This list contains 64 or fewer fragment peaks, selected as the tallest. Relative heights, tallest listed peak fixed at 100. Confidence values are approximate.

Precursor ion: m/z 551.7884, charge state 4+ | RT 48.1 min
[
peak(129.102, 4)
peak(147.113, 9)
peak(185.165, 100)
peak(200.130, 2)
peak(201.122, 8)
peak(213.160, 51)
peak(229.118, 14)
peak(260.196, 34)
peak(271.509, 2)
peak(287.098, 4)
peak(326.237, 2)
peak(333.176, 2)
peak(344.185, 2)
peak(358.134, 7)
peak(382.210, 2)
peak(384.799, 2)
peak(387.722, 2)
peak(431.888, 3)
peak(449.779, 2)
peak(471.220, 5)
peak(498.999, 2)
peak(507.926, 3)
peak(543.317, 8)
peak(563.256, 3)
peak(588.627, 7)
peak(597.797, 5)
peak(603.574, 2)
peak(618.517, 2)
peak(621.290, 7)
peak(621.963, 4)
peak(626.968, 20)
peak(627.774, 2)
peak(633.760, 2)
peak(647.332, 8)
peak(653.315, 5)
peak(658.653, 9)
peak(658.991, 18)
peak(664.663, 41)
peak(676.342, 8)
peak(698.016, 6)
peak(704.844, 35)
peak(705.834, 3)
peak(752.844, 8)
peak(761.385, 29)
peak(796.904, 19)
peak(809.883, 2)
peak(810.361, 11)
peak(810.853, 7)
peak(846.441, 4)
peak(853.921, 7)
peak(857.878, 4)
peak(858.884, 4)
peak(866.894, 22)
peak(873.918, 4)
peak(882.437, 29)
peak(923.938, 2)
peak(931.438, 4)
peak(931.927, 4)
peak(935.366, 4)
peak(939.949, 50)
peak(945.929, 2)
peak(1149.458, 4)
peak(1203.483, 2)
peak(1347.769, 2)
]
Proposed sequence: LVIDGNAIDVHNERDPADIK (prob. 99%)
Mods: none; Chemical formula: C94H154N28O33; Share of listed intensity explained: 74%; Cleavages seen: 12 of 19; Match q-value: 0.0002; Species: Schizosaccharomyces pombe; Order not fixed by the main ion series: L1-V2, H11-D15, P16-D18
Fragment assignments:
[
peak(129.102, 4) = y1-H2O+
peak(147.113, 9) = y1+
peak(185.165, 100) = a2+
peak(200.130, 2) = ?
peak(201.122, 8) = int ID-CO
peak(213.160, 51) = b2+
peak(229.118, 14) = int ID
peak(260.196, 34) = y2+
peak(271.509, 2) = ?
peak(287.098, 4) = int DGN
peak(326.237, 2) = ?
peak(333.176, 2) = ?
peak(344.185, 2) = ?
peak(358.134, 7) = int DGNA
peak(382.210, 2) = ?
peak(384.799, 2) = ?
peak(387.722, 2) = ?
peak(431.888, 3) = y11+++
peak(449.779, 2) = ?
peak(471.220, 5) = ?
peak(498.999, 2) = ?
peak(507.926, 3) = y13+++
peak(543.317, 8) = y5+
peak(563.256, 3) = ?
peak(588.627, 7) = y16+++
peak(597.797, 5) = y10++
peak(603.574, 2) = ?
peak(618.517, 2) = ?
peak(621.290, 7) = ?
peak(621.963, 4) = ?
peak(626.968, 20) = y17+++
peak(627.774, 2) = ?
peak(633.760, 2) = ?
peak(647.332, 8) = y11++
peak(653.315, 5) = ?
peak(658.653, 9) = ?
peak(658.991, 18) = ?
peak(664.663, 41) = y18+++
peak(676.342, 8) = ?
peak(698.016, 6) = ?
peak(704.844, 35) = y12++
peak(705.834, 3) = ?
peak(752.844, 8) = ?
peak(761.385, 29) = y13++
peak(796.904, 19) = y14++
peak(809.883, 2) = ?
peak(810.361, 11) = ?
peak(810.853, 7) = ?
peak(846.441, 4) = ?
peak(853.921, 7) = y15++
peak(857.878, 4) = ?
peak(858.884, 4) = ?
peak(866.894, 22) = ?
peak(873.918, 4) = y16-NH3++
peak(882.437, 29) = y16++
peak(923.938, 2) = ?
peak(931.438, 4) = y17-NH3++
peak(931.927, 4) = ?
peak(935.366, 4) = ?
peak(939.949, 50) = y17++
peak(945.929, 2) = ?
peak(1149.458, 4) = ?
peak(1203.483, 2) = ?
peak(1347.769, 2) = ?
]

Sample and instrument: Derived from Schizosaccharomyces pombe. The sample: strain: h- cwf28-TAP::KanMX4; genotype: Cwf28 C-terminally TAP-tagged; material: tandem affinity purification eluate from cells; treatment: bait: Cwf28-TAP; medium: YE + 5S, 32 °C; extract: tandem affinity purification, tryptic digest. Protease: trypsin. The instrument was LTQ Orbitrap Elite, and the fragmentation method was HCD.